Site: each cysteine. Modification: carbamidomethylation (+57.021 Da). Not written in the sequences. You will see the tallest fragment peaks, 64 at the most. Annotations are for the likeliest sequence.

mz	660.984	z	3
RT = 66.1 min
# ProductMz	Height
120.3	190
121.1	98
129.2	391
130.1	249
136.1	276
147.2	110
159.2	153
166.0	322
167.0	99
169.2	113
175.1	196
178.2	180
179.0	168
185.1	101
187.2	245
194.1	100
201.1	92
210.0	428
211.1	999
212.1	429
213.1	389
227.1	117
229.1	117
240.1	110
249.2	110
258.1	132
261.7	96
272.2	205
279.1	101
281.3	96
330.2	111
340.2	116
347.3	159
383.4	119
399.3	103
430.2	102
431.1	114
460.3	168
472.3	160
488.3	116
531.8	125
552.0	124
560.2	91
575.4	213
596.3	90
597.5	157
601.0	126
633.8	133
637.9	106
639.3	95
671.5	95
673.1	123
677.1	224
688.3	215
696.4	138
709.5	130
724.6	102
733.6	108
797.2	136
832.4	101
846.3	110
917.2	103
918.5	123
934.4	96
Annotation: 175.1 is y1 | 347.3 is y3 | 460.3 is y4 | 575.4 is y5 | 688.3 is y6 | 918.5 is y8 | 934.4 is y17(2+) | 229.1 is b2 | 272.2 is y2-18 | 211.1 is b2-18 | 201.1 is a2 | 330.2 is b3 or y3-17 | 120.3 is F immonium
Best candidate: IDTIAADESFTELDLGDR, 0.99
Modifications: none
Elemental formula: C84H133N21O34
Calculated mass: 1979.9324 Da
Bonds covered: 8 of 17
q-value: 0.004
Neutral mass: 1979.930 Da

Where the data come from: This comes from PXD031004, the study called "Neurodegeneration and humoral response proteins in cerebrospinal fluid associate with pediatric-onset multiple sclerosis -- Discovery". Sample organism: Homo sapiens. Recorded for this sample: material: cerebrospinal fluid; time: first demyelinating attack. Proteolytic enzyme: trypsin. Recorded on Orbitrap Fusion. Fragment masses are of low resolution, good to about 0.5 m/z.